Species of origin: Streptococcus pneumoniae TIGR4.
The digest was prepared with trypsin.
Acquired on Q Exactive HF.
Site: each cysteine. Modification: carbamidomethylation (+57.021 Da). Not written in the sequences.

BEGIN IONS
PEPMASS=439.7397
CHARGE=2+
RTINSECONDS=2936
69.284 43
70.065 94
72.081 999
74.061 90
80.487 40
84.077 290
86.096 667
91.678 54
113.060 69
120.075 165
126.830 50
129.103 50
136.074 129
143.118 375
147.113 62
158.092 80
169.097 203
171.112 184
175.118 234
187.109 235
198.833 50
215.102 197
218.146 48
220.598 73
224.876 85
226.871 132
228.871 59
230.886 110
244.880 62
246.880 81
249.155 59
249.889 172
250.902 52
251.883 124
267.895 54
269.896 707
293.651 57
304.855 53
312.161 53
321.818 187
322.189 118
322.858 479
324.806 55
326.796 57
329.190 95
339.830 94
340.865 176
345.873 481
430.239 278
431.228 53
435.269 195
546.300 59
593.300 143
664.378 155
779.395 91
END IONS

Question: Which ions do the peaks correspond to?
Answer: 175.12 (y1 +R) | 322.19 (y2 +F) | 435.27 (y3 +L) | 664.38 (y5 +TQ) | 779.40 (y6 +D) | 215.10 (b2 +VD) | 158.09 (y1-NH3) | 546.30 (y4-NH3) | 187.11 (a2) | 431.23 (prec-NH3^2) | 72.08 (imm. V) | 74.06 (imm. T) | 86.10 (imm. L/I)

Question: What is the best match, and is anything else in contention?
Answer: VDTQLFR (firm)

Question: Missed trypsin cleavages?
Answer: Zero missed sites.

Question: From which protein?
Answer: Spermidine/putrescine import ATP-binding protein PotA (potA, Q97Q42), residues 297 to 303.

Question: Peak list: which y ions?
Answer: y1, y2, y3, y5 and y6.

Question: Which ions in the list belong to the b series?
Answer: b2.